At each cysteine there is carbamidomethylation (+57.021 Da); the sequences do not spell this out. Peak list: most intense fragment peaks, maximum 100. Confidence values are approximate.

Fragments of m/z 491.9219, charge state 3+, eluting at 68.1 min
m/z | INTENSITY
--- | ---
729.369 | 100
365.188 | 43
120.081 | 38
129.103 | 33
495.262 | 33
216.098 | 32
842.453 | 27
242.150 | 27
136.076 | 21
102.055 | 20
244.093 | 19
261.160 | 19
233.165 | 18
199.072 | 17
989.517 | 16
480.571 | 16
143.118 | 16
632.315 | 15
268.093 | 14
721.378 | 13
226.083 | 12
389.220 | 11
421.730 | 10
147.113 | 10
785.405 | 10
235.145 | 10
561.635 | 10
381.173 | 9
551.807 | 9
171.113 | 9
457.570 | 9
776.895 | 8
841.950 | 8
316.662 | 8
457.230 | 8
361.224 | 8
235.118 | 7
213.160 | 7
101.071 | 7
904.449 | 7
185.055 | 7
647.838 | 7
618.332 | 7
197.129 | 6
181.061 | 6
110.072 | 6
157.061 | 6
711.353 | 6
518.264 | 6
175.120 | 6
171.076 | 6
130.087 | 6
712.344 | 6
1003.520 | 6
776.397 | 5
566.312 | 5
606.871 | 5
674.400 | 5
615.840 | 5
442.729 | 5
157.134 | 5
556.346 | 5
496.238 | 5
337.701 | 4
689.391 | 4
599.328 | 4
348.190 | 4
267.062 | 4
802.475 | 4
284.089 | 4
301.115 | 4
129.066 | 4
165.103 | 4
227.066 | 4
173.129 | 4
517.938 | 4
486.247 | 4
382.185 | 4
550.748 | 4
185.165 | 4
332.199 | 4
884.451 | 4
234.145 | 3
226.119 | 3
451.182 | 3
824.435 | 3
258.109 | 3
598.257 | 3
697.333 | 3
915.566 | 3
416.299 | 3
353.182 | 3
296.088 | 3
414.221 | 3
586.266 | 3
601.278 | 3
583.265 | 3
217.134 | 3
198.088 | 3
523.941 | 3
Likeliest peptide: NEGALFLPHFNSK
Estimated confidence: near certain, 99%
Modified residues: none | Elemental formula: C68H100N18O19 | Bonds covered: 11 of 12 | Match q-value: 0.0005 | Precursor neutral mass: 1472.744 Da
Ion assignments:
147.11	y1 +K
234.15	y2 +S
348.19	y3 +N
495.26	y4 +F
316.66	y5 2+ +H
729.37	y6 +P
365.19	y6 2+
421.73	y7 2+ +L
989.52	y8 +F
551.81	y9 2+ +L
615.84	y11 2+ +GA
244.09	b2 +NE
301.12	b3 +G
129.10	y1-H2O
130.09	y1-NH3
711.35	y6-H2O
712.34	y6-NH3
226.08	b2-H2O
227.07	b2-NH3
284.09	b3-NH3
824.44	b8-H2O
216.10	a2
486.25	precursor-NH3 3+
101.07	int GA-CO
129.07	int GA
233.17	int LF-CO
235.12	int PH
242.15	int GAL
258.11	int EGA
261.16	int LF
332.20	int ALF
382.19	int PHF
389.22	int GALF
583.27	int PHFNS
102.06	immonium E
110.07	immonium H
120.08	immonium F

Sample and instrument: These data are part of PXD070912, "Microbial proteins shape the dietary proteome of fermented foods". Sample conditions: material: tempeh; extract: SDS lysate, S-Trap tryptic peptides. Protein digestion was performed with trypsin. Spectra were acquired by HCD fragmentation; the instrument was Orbitrap Exploris 480.